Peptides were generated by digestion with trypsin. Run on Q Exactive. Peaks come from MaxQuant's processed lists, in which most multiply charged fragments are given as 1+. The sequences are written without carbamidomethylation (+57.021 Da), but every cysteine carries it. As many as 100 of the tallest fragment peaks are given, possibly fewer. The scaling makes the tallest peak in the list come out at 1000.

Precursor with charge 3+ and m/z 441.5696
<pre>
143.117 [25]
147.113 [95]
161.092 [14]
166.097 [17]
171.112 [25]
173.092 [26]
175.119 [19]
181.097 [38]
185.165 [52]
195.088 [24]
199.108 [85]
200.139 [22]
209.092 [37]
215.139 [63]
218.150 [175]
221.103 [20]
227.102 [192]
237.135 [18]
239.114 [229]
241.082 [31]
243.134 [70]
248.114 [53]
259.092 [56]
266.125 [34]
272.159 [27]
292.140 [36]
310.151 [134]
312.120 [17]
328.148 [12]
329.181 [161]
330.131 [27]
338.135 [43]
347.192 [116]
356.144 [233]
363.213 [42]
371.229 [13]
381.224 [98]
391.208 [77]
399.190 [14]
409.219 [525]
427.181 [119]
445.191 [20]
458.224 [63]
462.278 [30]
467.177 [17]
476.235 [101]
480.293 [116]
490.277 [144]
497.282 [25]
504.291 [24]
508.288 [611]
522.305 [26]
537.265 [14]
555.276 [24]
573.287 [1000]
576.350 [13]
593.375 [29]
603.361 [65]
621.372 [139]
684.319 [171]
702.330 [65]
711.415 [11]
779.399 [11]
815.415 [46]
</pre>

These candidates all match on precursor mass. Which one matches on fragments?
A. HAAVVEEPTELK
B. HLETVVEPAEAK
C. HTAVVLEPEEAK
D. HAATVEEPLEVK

C, peptide HTAVVLEPEEAK. b and y ions matched: 1 for A, 3 for B, 12 for C and 1 for D.

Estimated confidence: very high, 99%
Peak assignments: 147.113 is y1+ | 218.150 is y2+ | 347.192 is y3+ | 476.235 is y4+ | 573.287 is y5+ | 702.330 is y6+ | 815.415 is y7+ | 239.114 is b2+ | 310.151 is b3+ | 409.219 is b4+ | 508.288 is b5+ | 621.372 is b6+ | 200.139 is y2-H2O+ | 329.181 is y3-H2O+ | 458.224 is y4-H2O+ | 555.276 is y5-H2O+ | 684.319 is y6-H2O+ | 221.103 is b2-H2O+ | 292.140 is b3-H2O+ | 391.208 is b4-H2O+ | 490.277 is b5-H2O+ | 603.361 is b6-H2O+ | 381.224 is a4+ | 480.293 is a5+ | 593.375 is a6+ | 143.117 is int. AV-CO | 171.112 is int. AV | 173.092 is int. TA | 199.108 is int. EP-CO | 209.092 is int. EP-H2O | 215.139 is int. LE-CO | 227.102 is int. EP | 241.082 is int. EE-H2O | 243.134 is int. LE | 259.092 is int. EE | 272.159 is int. TAV | 312.120 is int. EEA-H2O | 330.131 is int. EEA | 338.135 is int. EPE-H2O | 356.144 is int. EPE | 371.229 is int. TAVV | 427.181 is int. PEEA